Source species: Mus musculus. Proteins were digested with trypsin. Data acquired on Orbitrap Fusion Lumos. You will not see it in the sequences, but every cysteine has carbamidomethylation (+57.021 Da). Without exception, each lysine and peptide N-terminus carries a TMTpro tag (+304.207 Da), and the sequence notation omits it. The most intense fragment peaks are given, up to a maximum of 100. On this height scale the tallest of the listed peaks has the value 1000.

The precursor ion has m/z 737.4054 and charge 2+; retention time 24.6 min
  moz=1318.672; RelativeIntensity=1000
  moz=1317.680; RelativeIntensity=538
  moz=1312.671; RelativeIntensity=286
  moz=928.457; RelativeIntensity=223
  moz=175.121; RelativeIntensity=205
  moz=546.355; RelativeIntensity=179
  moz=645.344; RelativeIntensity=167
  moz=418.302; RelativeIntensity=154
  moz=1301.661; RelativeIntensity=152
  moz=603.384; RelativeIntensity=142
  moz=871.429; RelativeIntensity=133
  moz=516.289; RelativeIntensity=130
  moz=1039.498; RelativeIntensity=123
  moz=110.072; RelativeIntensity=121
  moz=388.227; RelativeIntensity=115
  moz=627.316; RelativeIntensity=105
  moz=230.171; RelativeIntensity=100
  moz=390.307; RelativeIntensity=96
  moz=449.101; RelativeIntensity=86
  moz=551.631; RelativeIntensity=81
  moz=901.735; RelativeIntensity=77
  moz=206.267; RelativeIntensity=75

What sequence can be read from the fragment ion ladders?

The precursor's neutral mass is 1472.796 Da, given m/z 737.4054 and charge 2+.

The y series goes from the C-terminus, and its starting value is water plus a proton (19.018):
y1 175.121: +156.103 = R
y ion 388.227: +213.106 = a gap that fits G + R, or N + V (order open)
y ion 516.289: +128.062 = Q
y ion 645.344: +129.055 = E
y ion 871.429: +226.085 = a gap that fits E + P (order open)
y ion 928.457: +57.028 = G
How far from the last y ion to MH+? 545.35 = a gap that fits L/I + Q, after taking off the terminal +304.21 (order open)

The b series goes from the N-terminus, and its starting value is a proton (1.007):
b1 418.302: +417.295 = L/I with the terminal +304.21
b2 546.355: +128.053 = Q
b3 603.384: +57.029 = G

These singly charged ions give only part of the sequence: LQG[226.085 Da]EQ[213.106 Da]R. L is written for L/I.

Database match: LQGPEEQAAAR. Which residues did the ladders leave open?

The gap of 226.085 is PE, calculated 226.095.
The gap of 213.106 is AAA, calculated 213.111.
The peptide's calculated mass is 1472.791 Da.

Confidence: secure
Annotated peaks:
ion	m/z
y1	175.121
y4	388.227
a1	390.307
b1	418.302
y5	516.289
b2	546.355
b3	603.384
y6-H2O	627.316
y6	645.344
y8	871.429
y9	928.457
y10-NH3	1039.498